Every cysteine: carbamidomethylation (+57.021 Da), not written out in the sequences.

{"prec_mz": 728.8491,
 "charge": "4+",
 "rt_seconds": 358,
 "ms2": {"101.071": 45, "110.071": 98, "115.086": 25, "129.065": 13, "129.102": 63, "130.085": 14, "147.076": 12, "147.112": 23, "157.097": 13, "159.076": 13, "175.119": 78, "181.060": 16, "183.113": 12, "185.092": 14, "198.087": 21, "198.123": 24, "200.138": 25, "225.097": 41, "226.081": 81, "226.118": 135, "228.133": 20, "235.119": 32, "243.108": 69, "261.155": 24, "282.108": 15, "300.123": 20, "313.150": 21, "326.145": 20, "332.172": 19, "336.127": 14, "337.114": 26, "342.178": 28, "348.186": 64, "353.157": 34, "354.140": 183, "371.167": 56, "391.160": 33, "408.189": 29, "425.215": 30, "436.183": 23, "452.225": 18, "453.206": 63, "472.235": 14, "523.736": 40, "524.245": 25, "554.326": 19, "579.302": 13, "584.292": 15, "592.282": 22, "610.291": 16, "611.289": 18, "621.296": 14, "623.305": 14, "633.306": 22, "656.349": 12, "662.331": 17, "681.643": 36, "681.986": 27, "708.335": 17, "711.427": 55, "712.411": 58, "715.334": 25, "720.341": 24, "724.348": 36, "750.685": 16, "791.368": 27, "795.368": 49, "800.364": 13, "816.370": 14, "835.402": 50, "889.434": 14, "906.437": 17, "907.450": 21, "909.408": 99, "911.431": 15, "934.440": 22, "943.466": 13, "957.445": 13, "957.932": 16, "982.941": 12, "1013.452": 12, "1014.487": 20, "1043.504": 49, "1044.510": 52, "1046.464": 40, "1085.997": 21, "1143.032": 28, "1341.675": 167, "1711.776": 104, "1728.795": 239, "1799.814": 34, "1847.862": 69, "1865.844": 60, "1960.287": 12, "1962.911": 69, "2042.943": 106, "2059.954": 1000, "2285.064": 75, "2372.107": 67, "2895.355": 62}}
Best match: QNQVASPQPPHPGEITNAHNSSCISNK
Confidence: 99%
PTMs: only the fixed ones; Elemental formula: C120H190N40O43S; Theoretical neutral mass: 2911.3631 Da; Explained intensity: 72%; Bond coverage: 17 of 26; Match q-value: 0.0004; Neutral mass: 2911.367 Da
Assignments: y1 +K at 147.112; y2 +N at 261.155; y3 +S at 348.186; y5 +CI at 621.296; y6 +S at 708.335; y7 +S at 795.368; y8 +N at 909.408; y9 +H at 1046.464; y9++ at 523.736; y15++ at 816.370; y16 +P at 1728.795; y17 +H at 1865.844; y18 +P at 1962.911; y19 +P at 2059.954; y21 +PQ at 2285.064; y21++ at 1143.032; y22 +S at 2372.107; y22+++ at 791.368; b2 +QN at 243.108; b3 +Q at 371.167; y1-H2O at 129.102; y1-NH3 at 130.085; y16-NH3 at 1711.776; y17-H2O at 1847.862; y19-NH3 at 2042.943; y20-NH3++ at 1085.997; b2-H2O at 225.097; b2-NH3 at 226.081; b3-H2O at 353.157; b3-NH3 at 354.140; b4-H2O at 452.225; b4-NH3 at 453.206; b5-NH3 at 524.245; b6-H2O at 610.291; b8-H2O at 835.402; b17-H2O++ at 889.434; a1 at 101.071; parent-H2O++++ at 724.348; int SP-CO at 157.097; int AS at 159.076; int SP at 185.092; int PQ-CO at 198.123; int QV-CO at 200.138; int PQ at 226.118; int QV at 228.133; int PH at 235.119; int SPQ at 313.150; int PPH at 332.172; int NQV at 342.178; imm. H at 110.071

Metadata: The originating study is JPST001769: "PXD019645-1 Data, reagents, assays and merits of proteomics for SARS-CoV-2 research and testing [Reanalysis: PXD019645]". Proteolysis: trypsin. Mass spectrometer used: Orbitrap Fusion Lumos.